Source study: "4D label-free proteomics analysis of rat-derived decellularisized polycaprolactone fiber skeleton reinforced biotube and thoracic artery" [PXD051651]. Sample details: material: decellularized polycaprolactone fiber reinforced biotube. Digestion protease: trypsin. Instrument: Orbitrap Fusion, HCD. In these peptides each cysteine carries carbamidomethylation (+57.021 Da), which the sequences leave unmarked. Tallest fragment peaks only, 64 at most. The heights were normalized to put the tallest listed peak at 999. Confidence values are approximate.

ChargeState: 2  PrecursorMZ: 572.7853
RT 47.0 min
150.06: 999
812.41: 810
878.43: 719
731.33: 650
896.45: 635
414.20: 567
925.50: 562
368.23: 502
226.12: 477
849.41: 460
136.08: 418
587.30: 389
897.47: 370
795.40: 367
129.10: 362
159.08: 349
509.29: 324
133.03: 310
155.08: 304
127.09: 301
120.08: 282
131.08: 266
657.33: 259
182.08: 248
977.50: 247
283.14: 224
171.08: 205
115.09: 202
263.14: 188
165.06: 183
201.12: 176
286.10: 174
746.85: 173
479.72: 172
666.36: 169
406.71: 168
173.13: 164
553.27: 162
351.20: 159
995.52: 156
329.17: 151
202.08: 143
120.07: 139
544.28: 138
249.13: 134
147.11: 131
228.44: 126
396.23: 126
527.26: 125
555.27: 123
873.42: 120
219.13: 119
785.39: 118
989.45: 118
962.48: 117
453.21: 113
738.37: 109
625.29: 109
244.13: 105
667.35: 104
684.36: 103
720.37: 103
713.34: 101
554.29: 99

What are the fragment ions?
- y1 +M, 150.06
- y2 +V, 249.13
- y8, 873.42
- b2 +SA, 159.08
- b6, 553.27
- b7 +L, 666.36
- b8 +E, 795.40
- b9 +T, 896.45
- b10 +V, 995.52
- b9-H2O, 878.43
- b10-H2O, 977.50
- a2, 131.08

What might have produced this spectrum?
SALSGHLETVM
Reliability: 0.99